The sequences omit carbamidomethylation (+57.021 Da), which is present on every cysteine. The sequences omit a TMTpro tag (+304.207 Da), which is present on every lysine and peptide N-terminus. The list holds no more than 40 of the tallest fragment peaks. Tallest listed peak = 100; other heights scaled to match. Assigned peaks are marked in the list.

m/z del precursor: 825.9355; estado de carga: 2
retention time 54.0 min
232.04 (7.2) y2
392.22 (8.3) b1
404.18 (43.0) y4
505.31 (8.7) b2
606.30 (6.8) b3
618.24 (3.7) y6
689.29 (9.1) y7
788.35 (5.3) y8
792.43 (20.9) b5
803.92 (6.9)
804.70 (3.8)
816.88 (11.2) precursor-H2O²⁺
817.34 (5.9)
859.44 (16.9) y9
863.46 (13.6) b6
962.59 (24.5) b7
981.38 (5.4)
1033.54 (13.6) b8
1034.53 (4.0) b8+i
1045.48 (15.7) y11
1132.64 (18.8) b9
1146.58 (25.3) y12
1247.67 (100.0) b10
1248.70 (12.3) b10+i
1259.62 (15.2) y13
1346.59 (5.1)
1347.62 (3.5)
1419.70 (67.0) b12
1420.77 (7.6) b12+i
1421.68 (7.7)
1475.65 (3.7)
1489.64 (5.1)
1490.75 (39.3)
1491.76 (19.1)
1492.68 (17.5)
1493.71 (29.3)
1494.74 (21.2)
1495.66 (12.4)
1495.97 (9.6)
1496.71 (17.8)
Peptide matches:
  SITGEAVAVDGDGR [almost certain]
Modifications: only the fixed ones
Error: +1.2 ppm
Explained intensity: 68%

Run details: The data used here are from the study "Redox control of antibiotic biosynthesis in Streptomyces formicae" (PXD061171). The biological source of the sample is Streptomyces formicae. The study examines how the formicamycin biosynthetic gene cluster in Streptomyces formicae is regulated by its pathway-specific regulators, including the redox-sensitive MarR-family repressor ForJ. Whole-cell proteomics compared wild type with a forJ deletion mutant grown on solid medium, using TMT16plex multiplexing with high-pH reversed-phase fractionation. Digested with trypsin. Instrument = Orbitrap Eclipse; fragmentation = CID. Fragment m/z values are accurate only to about 0.5.